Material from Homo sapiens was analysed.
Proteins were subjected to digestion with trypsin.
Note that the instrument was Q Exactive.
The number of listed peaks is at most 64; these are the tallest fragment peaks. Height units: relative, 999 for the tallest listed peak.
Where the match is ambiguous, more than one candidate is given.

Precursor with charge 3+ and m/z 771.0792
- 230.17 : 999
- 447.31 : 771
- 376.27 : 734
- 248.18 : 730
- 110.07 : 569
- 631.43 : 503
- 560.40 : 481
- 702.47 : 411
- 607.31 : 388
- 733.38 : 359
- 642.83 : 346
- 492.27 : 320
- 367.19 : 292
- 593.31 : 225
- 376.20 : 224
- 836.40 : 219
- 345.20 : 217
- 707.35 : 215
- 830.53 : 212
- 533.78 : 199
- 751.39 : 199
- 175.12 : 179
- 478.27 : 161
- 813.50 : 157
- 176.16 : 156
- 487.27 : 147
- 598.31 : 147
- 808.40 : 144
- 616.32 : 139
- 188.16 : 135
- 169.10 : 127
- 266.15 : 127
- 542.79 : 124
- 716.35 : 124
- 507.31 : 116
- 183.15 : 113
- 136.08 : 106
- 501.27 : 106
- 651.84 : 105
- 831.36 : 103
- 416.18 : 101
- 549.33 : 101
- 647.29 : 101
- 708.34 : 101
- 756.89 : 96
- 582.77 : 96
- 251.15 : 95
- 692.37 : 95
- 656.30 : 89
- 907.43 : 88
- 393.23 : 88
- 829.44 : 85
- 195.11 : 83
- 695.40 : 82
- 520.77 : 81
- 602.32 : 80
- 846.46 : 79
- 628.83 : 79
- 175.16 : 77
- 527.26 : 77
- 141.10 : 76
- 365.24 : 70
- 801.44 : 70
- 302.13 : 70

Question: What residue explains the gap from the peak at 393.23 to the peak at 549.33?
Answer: That is a gap of 156.10, so it matches arginine (R) (residue mass 156.10).

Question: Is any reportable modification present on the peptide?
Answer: Yes, the following: a TMT 6/10/11-plex tag on the N-terminus, phosphorylation on S3 and a TMT 6/10/11-plex tag on K16.

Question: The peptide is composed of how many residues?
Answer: 16 amino acid residues.

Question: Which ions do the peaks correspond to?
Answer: 376.27 = y1; 447.31 = y2; 560.40 = y3; 631.43 = y4; 702.47 = y5; 830.53 = y6; 393.23 = b1; 549.33 = b2; 831.36 = b4; 416.18 = b4++; 656.30 = b8++; 813.50 = y6-NH3; 733.38 = b4-H3PO4; 367.19 = b4-H3PO4++; 846.46 = b5-H3PO4; 492.27 = b6-H3PO4++; 542.79 = b7-H3PO4++; 582.77 = b7-H2O++; 607.31 = b8-H3PO4++; 647.29 = b8-H2O++; 642.83 = b9-H3PO4++; 692.37 = b10-H3PO4++; 365.24 = a1; 251.15 = int IH; 302.13 = int TEA; 110.07 = H immonium; 136.08 = Y immonium; 230.17 = tag ion

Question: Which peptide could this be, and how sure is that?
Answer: (tmt)-YRS(ph)DIHTEAVQAALAK(tmt)
Estimated probability: 95%